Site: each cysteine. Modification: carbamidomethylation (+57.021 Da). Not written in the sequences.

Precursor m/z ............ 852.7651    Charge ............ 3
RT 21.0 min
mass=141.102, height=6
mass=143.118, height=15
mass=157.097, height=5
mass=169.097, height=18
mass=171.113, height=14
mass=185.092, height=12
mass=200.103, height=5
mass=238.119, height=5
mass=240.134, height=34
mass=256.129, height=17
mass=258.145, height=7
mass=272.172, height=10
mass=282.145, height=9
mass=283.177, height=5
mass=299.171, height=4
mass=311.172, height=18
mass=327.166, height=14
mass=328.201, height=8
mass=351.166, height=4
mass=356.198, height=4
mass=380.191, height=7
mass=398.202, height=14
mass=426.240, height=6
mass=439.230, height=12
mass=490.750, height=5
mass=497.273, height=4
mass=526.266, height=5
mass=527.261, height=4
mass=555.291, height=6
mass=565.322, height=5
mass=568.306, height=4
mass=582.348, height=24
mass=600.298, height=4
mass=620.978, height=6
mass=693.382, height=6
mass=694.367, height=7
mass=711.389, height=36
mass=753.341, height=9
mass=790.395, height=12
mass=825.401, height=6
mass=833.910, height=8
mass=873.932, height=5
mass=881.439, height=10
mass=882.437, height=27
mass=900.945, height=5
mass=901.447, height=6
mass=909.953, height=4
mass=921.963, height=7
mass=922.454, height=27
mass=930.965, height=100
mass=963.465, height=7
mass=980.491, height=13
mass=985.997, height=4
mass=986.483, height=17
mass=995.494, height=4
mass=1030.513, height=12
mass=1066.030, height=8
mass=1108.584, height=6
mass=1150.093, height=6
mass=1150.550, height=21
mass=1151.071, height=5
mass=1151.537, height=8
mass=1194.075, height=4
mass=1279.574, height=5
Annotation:
| m/z | ion |
|---|---|
| 272.172 | y2 +PR |
| 582.348 | y5 +PGR |
| 711.389 | y6 +E |
| 356.198 | y6 2+ |
| 980.491 | y9 +PGD |
| 490.750 | y9 2+ |
| 1108.584 | y10 +K |
| 790.395 | y15 2+ |
| 833.910 | y16 2+ +S |
| 882.437 | y17 2+ +P |
| 930.965 | y18 2+ +P |
| 1030.513 | y20 2+ +AQ |
| 1066.030 | y21 2+ +A |
| 171.113 | b2 +AV |
| 258.145 | b3 +S |
| 497.273 | b6 +PAA |
| 568.306 | b7 +A |
| 565.322 | y5-NH3 |
| 693.382 | y6-H2O |
| 694.367 | y6-NH3 |
| 963.465 | y9-NH3 |
| 825.401 | y16-NH3 2+ |
| 873.932 | y17-NH3 2+ |
| 921.963 | y18-H2O 2+ |
| 922.454 | y18-NH3 2+ |
| 986.483 | y19-NH3 2+ |
| 240.134 | b3-H2O |
| 143.118 | a2 |
| 141.102 | int PA-CO |
| 157.097 | int SP-CO |
| 169.097 | int PA |
| 185.092 | int SP |
| 200.103 | int AQ |
| 238.119 | int SPA-H2O |
| 256.129 | int SPA |
| 282.145 | int PPS |
| 283.177 | int KPG |
| 311.172 | int PAAA |
| 327.166 | int SPAA |
| 398.202 | int KPGD |
| 439.230 | int PAAAQ |
| 600.298 | int PSSAEK |
Plausible peptides:
- AVSPAAAQPPSPSSAEKPGDEPGRPR - near certain, 99%
Modifications: none
Elemental formula: C108H174N34O38
Intensity explained: 81%
Backbone bonds with an ion: 14 of 25

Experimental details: Experimental condition: run type: standard. Which fragmentation method? HCD. Material: synthetic peptides.